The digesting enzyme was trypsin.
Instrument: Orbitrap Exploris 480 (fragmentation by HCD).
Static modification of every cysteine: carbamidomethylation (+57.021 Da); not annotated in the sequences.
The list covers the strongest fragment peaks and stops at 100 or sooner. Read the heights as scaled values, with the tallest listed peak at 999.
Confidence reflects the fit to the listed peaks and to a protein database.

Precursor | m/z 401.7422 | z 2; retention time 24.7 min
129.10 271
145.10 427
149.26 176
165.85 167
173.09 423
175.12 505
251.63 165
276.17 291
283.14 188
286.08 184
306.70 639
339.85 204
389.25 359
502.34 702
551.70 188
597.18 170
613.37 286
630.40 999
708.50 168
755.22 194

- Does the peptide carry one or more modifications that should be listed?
  No, none.

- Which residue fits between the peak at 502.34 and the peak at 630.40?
  The match is glutamine (Q): gap 128.06, residue mass 128.06.

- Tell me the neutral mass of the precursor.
  The neutral mass is 801.470 Da, from (m/z − 1.00728) × 2.

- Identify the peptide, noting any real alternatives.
  1. ATQLLTR (prob. 99%)

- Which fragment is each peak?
  145.10 -> a2 | 173.09 -> b2 | 175.12 -> y1 | 276.17 -> y2 | 283.14 -> b3-18 | 306.70 -> y5-18^2+ | 389.25 -> y3 | 502.34 -> y4 | 613.37 -> y5-17 | 630.40 -> y5

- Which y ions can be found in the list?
  y1, y2, y3, y4 and y5.